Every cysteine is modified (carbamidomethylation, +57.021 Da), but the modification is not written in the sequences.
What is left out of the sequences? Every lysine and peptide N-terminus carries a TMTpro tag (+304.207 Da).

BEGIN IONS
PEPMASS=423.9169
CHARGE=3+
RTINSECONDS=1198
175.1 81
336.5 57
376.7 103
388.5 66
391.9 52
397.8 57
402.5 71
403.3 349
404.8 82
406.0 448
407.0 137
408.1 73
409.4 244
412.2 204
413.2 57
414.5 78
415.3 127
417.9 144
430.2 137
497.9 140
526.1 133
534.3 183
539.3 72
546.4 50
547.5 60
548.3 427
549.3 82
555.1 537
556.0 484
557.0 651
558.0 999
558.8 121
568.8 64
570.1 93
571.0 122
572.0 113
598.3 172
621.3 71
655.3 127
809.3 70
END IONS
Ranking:
1) RPNPAPGTR | 0.99
Molecular formula: C48[13C]7H93N17[15N]2O15 | Calculated monoisotopic mass: 1268.7274 Da | Error: +1.2 ppm | Backbone bonds with an ion: 5 of 8 | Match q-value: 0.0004
Marked peaks:
| m/z | ion |
|---|---|
| 175.1 | y1 +R |
| 430.2 | y4 +PGT |
| 598.3 | y6 +PA |
| 809.3 | y8 +PN |
| 497.9 | b7 2+ |
| 548.3 | b8 2+ +T |
| 655.3 | b3-NH3 |
| 539.3 | b8-H2O 2+ |
| 376.7 | b4-NH3 2+ or b4-H2O 2+ |
| 417.9 | parent-H2O 3+ |

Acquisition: Sample from Homo sapiens. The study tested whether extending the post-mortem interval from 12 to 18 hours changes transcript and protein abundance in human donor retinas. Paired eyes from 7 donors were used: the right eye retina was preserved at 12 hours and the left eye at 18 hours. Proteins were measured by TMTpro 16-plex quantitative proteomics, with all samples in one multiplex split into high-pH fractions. Sample details: material: retina (macular punch inferior to fovea); mixed in multiplex: post-mortem interval 12 h and 18 h, 7 donors; fraction: high pH fraction 20% acetonitrile. Digestion protease: trypsin. How were the spectra acquired? On Orbitrap Eclipse, using CID. Fragment tolerance: 0.5 m/z.